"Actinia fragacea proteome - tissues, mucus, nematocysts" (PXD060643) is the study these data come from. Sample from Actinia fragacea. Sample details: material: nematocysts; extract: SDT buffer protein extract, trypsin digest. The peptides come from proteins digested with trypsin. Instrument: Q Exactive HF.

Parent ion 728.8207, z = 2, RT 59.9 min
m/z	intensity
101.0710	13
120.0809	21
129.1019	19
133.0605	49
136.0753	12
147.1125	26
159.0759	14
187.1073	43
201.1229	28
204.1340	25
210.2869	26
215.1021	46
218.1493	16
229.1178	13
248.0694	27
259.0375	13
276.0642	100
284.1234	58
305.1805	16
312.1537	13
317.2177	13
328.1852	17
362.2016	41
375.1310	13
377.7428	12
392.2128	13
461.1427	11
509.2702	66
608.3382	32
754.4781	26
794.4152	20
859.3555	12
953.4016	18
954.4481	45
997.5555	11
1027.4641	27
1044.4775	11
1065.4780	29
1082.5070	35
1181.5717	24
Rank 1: DC(+57.02)VQC(+57.02)WVFGTGK (0.99)
PTMs: carbamidomethylation on C2 and carbamidomethylation on C5 | Chemical formula: C63H93N17O19S2 | Calculated mass: 1455.6275 Da | Precursor mass error: -0.5 ppm | Backbone bonds with an ion: 10 of 11 | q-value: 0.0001 | From protein: Integrin beta (LOC116296725, A0A6P8I7I9) | Residues: 651-662 | Observed mass: 1455.627 Da
Peak identities: 276.06 = b(2), 509.27 = y(5), 954.45 = y(8), 187.11 = y(2)-NH3, 362.20 = y(4), 1082.51 = y(9), 608.34 = y(6), 1065.48 = y(9)-NH3, 248.07 = a(2), 147.11 = y(1), 204.13 = y(2), 1181.57 = y(10), 120.08 = immonium F, 794.42 = y(7), 129.10 = y(1)-H2O, 305.18 = y(3), 159.08 = int. GT, 375.13 = b(3), 101.07 = immonium Q
Further peaks fit a co-eluting peptide: DVLAC(+57.02)DNALSQENPQLVVAK (3+), giving 215.10 = b(2), 218.15 = y(2), 317.22 = y(3), 328.19 = b(3), 754.48 = y(7), 859.36 = b(8)